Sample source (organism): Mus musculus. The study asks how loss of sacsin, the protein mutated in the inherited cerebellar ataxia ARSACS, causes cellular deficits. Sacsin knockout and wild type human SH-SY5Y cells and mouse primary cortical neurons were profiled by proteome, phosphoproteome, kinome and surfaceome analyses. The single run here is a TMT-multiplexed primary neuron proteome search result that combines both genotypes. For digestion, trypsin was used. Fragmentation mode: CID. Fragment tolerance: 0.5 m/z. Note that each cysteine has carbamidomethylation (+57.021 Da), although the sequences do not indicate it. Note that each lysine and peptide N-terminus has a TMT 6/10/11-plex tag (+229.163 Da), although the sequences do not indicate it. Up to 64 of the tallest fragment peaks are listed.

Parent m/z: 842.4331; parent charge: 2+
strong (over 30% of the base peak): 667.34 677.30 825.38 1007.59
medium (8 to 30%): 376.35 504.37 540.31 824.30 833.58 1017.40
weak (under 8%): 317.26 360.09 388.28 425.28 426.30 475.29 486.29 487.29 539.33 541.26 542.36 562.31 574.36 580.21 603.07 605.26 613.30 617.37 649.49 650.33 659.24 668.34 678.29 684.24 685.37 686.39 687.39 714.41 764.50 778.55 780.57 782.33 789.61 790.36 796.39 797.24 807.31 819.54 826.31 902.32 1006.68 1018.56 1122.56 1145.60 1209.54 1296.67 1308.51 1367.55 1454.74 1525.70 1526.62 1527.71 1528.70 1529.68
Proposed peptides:
1. SASSDPQDQYK (99%)
Chemical formula: C66[13C]8H116N16[15N]2O26
Calculated monoisotopic mass: 1682.8517 Da
Intensity explained: 69%
Cleavages seen: 8 of 10
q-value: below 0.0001
Source protein: RUN and FYVE domain-containing 2 (Rufy2, Q8BR30)
Protein positions: 420-430
Species: Mus musculus
Measured neutral mass: 1682.852 Da
Stretches of unproven order: S1-A2, P6-Q7
Labelled peaks:
376.35  y1+ +K
539.33  y2+ +Y
667.34  y3+ +Q
782.33  y4+ +D
1007.59  y6+ +PQ
504.37  y6++
1122.56  y7+ +D
1296.67  y9+ +SS
475.29  b3+ +SAS
562.31  b4+ +S
677.30  b5+ +D
1017.40  b8+ +PQD
1308.51  b10+ +QY
650.33  y3-NH3+
764.50  y4-H2O+
659.24  b5-H2O+
833.58  precursor-H2O++
668.34  y3+ M+1
678.29  b5+ M+1
1018.56  b8+ M+1